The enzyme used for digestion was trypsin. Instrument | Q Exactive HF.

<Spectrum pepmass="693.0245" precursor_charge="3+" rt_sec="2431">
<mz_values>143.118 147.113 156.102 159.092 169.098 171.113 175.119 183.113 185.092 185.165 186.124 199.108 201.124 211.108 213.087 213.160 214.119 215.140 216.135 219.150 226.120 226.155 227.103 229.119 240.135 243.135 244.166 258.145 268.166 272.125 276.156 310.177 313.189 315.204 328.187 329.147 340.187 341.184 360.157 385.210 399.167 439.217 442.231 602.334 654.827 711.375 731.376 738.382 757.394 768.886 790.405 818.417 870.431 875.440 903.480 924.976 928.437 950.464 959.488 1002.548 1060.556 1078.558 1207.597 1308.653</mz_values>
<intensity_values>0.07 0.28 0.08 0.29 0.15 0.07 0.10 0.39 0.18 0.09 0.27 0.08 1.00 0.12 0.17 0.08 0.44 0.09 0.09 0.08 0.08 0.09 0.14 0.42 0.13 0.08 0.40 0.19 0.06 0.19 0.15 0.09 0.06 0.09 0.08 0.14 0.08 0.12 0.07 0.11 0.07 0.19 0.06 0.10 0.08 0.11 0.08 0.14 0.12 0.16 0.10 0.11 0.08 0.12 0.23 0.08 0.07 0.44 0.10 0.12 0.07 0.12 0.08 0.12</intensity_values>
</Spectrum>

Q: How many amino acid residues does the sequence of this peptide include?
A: 17 residues long.

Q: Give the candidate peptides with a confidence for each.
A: EVVNVDLTEKPDWLYEK, 99%

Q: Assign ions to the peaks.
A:
147.113,y1
276.156,y2
439.217,y3
738.382,y5
950.464,y7
1078.558,y8
1207.597,y9
1308.653,y10
654.827,y10^2
711.375,y11^2
768.886,y12^2
818.417,y13^2
875.440,y14^2
924.976,y15^2
229.119,b2
328.187,b3
442.231,b4
258.145,y2-H2O
1060.556,y8-H2O
211.108,b2-H2O
310.177,b3-H2O
201.124,a2
185.092,int(PD-CO)
186.124,int(VN-CO)
213.087,int(PD)
214.119,int(VN)
215.140,int(LT)
226.155,int(KP)
313.189,int(VVN)
329.147,int(NVD)
341.184,int(KPD)
399.167,int(PDW)
159.092,imm. W